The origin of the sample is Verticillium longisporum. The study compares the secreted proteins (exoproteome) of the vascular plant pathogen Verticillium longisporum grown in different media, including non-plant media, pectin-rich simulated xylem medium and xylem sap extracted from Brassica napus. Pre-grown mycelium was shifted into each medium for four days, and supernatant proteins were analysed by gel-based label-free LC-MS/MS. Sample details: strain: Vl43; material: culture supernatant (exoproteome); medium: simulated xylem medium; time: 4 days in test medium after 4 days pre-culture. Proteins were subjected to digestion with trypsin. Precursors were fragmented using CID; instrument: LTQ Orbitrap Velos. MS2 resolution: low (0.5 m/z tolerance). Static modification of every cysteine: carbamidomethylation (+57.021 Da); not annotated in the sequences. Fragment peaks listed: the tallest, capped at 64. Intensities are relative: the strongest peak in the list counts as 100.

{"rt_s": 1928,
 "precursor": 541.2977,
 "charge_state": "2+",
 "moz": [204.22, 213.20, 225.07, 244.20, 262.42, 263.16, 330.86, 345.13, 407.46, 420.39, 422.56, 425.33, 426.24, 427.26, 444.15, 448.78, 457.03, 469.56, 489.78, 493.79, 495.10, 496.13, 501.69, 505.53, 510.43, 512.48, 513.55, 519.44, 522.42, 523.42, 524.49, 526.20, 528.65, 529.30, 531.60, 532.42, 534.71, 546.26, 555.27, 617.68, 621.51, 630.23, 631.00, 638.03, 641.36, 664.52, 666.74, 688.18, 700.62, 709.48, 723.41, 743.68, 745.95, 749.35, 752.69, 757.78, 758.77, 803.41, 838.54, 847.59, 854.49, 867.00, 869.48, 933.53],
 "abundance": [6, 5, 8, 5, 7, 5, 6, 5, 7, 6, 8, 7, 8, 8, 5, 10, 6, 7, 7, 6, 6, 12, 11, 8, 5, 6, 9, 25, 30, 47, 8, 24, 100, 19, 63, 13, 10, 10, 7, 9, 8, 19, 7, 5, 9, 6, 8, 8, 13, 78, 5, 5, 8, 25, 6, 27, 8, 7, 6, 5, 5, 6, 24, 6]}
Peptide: VLDLDPANPK
Probability correct: 90%
Molecular formula: C48H80N12O16
Mass error: -0.6 ppm
Intensity explained: 9%
Neutral mass: 1080.581 Da
Stretches of unproven order: V1-L2, D3-L4, P6-N8, P9-K10
Fragment matches: 244.20 y2; 526.20 y5; 641.36 y6; 869.48 y8; 213.20 b2; 838.54 b8